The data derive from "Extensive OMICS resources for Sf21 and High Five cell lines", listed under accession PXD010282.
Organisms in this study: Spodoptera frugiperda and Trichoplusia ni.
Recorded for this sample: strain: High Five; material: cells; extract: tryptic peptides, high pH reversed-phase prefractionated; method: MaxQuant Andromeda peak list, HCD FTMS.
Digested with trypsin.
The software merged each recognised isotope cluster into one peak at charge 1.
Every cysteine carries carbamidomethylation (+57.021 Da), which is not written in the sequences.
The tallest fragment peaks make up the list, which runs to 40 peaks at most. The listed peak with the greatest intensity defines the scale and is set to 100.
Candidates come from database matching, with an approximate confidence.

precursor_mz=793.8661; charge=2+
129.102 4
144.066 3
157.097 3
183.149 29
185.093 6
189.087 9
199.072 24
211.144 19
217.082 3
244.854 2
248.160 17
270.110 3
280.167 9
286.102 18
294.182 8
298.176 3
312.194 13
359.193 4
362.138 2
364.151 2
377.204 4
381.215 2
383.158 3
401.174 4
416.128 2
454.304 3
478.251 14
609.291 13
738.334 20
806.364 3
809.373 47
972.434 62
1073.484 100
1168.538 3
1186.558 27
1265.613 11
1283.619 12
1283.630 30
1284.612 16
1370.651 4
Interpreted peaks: 129.102 [y1-H2O]; 157.097 [internal SP-CO]; 183.149 [internal PL-CO]; 185.093 [internal SP]; 189.087 [a2]; 199.072 [b2-H2O]; 211.144 [internal PL]; 217.082 [b2]; 248.160 [y2]; 280.167 [internal SPL-H2O]; 286.102 [b3-H2O]; 294.182 [internal PLT-H2O]; 298.176 [internal SPL]; 312.194 [internal PLT]; 359.193 [y3-H2O]; 362.138 [internal EMT]; 364.151 [internal YAE]; 377.204 [y3]; 383.158 [b4-H2O]; 478.251 [y4]; 609.291 [y5]; 738.334 [y6]; 809.373 [y7]; 972.434 [y8]; 1073.484 [y9]; 1186.558 [y10]; 1265.613 [y11-H2O]; 1283.619 [y11]; 1284.612 [y11 isotope]; 1370.651 [y12]
Call: DTSPLTYAEMTETK - secure, 99%
Mods: none | Calculated monoisotopic mass: 1585.7182 Da | Matched intensity: 90% | Backbone bonds with an ion: 11 of 13 | Source protein: Alanine--tRNA ligase (LOC113504918, A0A7E5WRG9) | Location: 973-986 | Precursor neutral mass: 1585.718 Da | Residues whose order the peaks leave open: D1-T2, T13-K14